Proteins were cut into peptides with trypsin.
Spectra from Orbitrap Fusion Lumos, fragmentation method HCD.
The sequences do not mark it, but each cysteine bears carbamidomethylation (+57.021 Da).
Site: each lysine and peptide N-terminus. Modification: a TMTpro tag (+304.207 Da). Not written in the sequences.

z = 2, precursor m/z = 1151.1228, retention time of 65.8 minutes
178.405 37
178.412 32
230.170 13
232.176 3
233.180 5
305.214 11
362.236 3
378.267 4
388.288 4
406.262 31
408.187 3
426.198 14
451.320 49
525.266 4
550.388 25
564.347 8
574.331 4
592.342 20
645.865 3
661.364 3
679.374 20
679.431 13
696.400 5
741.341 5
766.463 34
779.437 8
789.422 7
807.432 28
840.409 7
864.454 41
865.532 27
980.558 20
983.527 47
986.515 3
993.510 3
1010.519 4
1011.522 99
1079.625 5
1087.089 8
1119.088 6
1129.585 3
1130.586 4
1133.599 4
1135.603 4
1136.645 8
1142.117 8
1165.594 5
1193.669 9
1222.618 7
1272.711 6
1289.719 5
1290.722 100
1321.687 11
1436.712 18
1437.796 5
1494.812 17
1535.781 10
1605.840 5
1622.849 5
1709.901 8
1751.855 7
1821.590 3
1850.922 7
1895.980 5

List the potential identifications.
  TWSQGFPGGVDVSEVK (almost certain)

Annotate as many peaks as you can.
305.214 whole tag, 378.267 a1, 406.262 b1, 426.198 int(PGGVD), 451.320 y1, 525.266 int(PGGVDV), 550.388 y2, 564.347 a2, 574.331 b2-H2O, 592.342 b2, 645.865 y10²⁺, 661.364 b3-H2O, 679.374 b3, 679.431 y3, 766.463 y4, 779.437 a4, 789.422 b4-H2O, 807.432 b4, 864.454 b5, 865.532 y5, 980.558 y6, 983.527 a6, 993.510 b6-H2O, 1011.522 b6, 1079.625 y7, 1136.645 y8, 1142.117 prec-H2O²⁺, 1165.594 b8, 1193.669 y9, 1222.618 b9, 1272.711 y10-H2O, 1290.722 y10, 1321.687 b10, 1436.712 b11, 1437.796 y11, 1494.812 y12, 1535.781 b12, 1605.840 y13-NH3, 1709.901 y14, 1751.855 b14, 1850.922 b15, 1895.980 y15

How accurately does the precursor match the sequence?
The theoretical m/z is 1151.1222, which gives an error of +0.5 ppm.

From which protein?
TOM1-like protein 1 (TOM1L1, O75674), residues 125 to 140.

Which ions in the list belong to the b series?
b1, b2, b3, b4, b5, b6, b8, b9, b10, b11, b12, b14 and b15.

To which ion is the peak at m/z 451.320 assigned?
m/z 451.320 is labelled y1, which refers to the last residue (K), charge 1+.